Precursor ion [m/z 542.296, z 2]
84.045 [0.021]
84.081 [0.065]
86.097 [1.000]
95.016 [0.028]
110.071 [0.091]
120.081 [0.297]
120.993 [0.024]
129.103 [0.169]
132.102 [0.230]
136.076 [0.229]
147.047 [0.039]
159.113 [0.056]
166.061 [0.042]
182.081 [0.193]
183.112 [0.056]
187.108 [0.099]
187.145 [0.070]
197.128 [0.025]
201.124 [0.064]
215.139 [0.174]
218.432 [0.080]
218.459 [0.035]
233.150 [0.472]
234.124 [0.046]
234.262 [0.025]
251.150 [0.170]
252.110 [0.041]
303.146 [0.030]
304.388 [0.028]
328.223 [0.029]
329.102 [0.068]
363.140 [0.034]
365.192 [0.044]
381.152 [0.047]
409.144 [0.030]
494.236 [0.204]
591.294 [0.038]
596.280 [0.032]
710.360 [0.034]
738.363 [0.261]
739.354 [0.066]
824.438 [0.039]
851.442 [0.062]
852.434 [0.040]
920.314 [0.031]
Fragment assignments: 86.097 [L/I immonium]; 233.150 [y2]; 120.081 [F immonium]; 738.363 [b6]; 132.102 [y1]; 494.236 [b4]; 215.139 [y2-H2O]; 251.150 [b2]; 110.071 [H immonium]; 851.442 [b7]; 381.152 [internal HNE]; 365.192 [b3]; 252.110 [internal HN]; 591.294 [b5]; 710.360 [a6]; 363.140 [internal HNE-H2O]; 328.223 [y3-H2O]; 84.045 [E-H2O immonium]
Matches:
1. IHNEPFLTL | 99%
Chemical formula: C51H78N12O14
Calculated mass: 1082.5760 Da
Bonds covered: 7 of 8
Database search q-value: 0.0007
Protein: Proliferation marker protein Ki-67 (MKI67, P46013)
Location: 439-447
Protein's organism: Homo sapiens
Precursor neutral mass: 1082.577 Da
Order not shown by the fragments: I1-H2

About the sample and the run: Biological source: Homo sapiens. Sample details: extract: MHC class I immunoprecipitated peptides. Note that the peptides were measured with no protease digestion. Instrument used: orbitrap.